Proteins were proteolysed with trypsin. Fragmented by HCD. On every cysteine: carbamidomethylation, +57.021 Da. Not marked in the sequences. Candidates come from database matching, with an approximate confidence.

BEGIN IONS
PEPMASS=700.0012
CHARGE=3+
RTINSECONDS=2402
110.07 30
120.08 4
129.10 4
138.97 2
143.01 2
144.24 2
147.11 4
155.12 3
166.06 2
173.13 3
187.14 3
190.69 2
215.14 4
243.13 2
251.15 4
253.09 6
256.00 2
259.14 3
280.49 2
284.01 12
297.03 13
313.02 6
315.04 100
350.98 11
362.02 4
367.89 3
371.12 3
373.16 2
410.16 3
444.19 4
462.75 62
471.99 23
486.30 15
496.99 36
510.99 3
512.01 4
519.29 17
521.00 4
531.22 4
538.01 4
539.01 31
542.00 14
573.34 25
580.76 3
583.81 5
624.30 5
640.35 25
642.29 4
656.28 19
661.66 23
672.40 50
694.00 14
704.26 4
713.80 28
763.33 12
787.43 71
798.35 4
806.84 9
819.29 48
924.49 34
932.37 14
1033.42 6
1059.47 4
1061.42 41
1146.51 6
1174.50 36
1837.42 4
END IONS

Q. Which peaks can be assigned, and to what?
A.
mz,ion
486.30,y4
573.34,y5
672.40,y6
787.43,y7
924.49,y8
462.75,y8^2
519.29,y9^2
583.81,y10^2
640.35,y11^2
661.66,y17^3
444.19,b4
704.26,b6
819.29,b7
932.37,b8
1061.42,b9
531.22,b9^2
1174.50,b10
656.28,b11^2
713.80,b12^2
763.33,b13^2
806.84,b14^2
259.14,y2-17
1033.42,a9
1146.51,a10
694.00,parent-18^3
187.14,int(IT-28)
215.14,int(IT)
243.13,int(IE)
251.15,int(LH)
253.09,int(HD)
110.07,imm H

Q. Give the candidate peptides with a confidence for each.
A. N(deam)GRDEMDIELHDVSPITR
Estimated confidence: 99%